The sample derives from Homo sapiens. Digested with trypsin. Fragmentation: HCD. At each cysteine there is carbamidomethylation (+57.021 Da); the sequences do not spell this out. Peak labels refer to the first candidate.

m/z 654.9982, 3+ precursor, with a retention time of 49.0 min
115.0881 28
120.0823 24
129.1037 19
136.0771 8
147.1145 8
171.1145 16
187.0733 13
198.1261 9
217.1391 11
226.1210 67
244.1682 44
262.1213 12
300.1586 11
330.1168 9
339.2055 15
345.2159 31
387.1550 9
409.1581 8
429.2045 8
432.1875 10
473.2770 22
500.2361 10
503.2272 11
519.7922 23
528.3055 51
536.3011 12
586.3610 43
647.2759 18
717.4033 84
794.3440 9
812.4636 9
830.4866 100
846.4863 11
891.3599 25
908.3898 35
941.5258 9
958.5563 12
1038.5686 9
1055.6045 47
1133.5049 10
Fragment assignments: imm. F at 120.08, y1-H2O at 129.10, y1 at 147.11, b2 at 171.11, int(GE) at 187.07, int(PQ-CO) at 198.13, int(PQ) at 226.12, y2 at 244.17, int(FN) at 262.12, b3 at 300.16, int(PQL) at 339.21, y3 at 345.22, int(GEEA) at 387.16, int(M[Oxidation]FN) at 409.16, b4 at 429.20, y4 at 473.28, b5 at 500.24, y9-NH3 2+ at 519.79, y9 2+ at 528.31, y5 at 586.36, b6 at 647.28, y6 at 717.40, b7 at 794.34, y7 at 830.49, b8-NH3 at 891.36, b8 at 908.39, y8-NH3 at 941.53, y8 at 958.56, y9-NH3 at 1038.57, y9 at 1055.60, b10 at 1133.50
Proposed peptide: IGEEAM[Oxidation]FNPQLMIQTPK [confident]
Modified residues: oxidation on M6 | Calculated mass: 1961.9591 Da | Bond coverage: 15 of 16 | Protein: Protein patched homolog 1 (PTCH1, Q13635) | Residues: 147-163 | Protein's organism: Homo sapiens | Neutral mass: 1961.973 Da | Residues whose order the peaks leave open: I1-G2